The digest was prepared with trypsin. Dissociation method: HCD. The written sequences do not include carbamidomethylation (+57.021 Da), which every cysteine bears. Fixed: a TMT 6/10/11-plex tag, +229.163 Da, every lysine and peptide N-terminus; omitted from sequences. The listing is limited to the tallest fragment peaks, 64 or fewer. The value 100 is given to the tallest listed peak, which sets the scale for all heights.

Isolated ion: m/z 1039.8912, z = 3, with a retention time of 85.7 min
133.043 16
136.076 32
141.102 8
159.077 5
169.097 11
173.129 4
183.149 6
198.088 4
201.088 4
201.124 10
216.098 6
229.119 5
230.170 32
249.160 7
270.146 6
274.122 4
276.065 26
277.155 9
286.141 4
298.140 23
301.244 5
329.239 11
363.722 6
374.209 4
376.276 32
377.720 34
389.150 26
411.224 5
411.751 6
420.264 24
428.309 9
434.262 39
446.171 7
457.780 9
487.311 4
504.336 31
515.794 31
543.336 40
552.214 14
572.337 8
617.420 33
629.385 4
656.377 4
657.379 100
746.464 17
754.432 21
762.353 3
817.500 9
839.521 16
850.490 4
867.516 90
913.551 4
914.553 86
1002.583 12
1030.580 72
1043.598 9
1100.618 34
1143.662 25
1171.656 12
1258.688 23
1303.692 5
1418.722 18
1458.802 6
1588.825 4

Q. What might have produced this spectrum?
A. VVDNPIYLCDLGASLSAGEPAELQK 0.99

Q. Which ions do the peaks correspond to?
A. 657.379 -> b4; 867.516 -> b6; 914.553 -> y6; 1030.580 -> b7; 543.336 -> b3; 1100.618 -> y8; 617.420 -> y3; 136.076 -> imm. Y; 230.170 -> tag ion; 376.276 -> y1; 504.336 -> y2; 389.150 -> int(LCD); 276.065 -> int(CD); 1143.662 -> b8; 298.140 -> int(EPA); 1258.688 -> y10; 754.432 -> b5; 1418.722 -> b10; 746.464 -> y4; 839.521 -> a6; 133.043 -> imm. C(cam); 552.214 -> int(YLCD); 1002.583 -> a7; 1171.656 -> y9; 329.239 -> b1; 169.097 -> int(PA); 201.124 -> int(SL); 1043.598 -> y7; 428.309 -> b2; 457.780 -> y6++; 277.155 -> int(IY); 817.500 -> y5; 141.102 -> int(PA-CO); 446.171 -> int(CDLG); 249.160 -> int(IY-CO); 1458.802 -> y12; 216.098 -> int(GAS); 411.224 -> int(PAEL); 229.119 -> int(DL); 301.244 -> a1; 159.077 -> int(AS); 1303.692 -> b9; 201.088 -> int(AE); 274.122 -> int(LC); 173.129 -> int(SL-CO); 629.385 -> a4; 1588.825 -> b12; 286.141 -> int(DLG); 198.088 -> int(GAS-H2O); 487.311 -> y2-NH3; 374.209 -> int(PIY); 762.353 -> int(PIYLCD)

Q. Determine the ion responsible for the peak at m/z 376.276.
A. Assignment for m/z 376.276: y1, i.e. the last residue (K), charge 1+.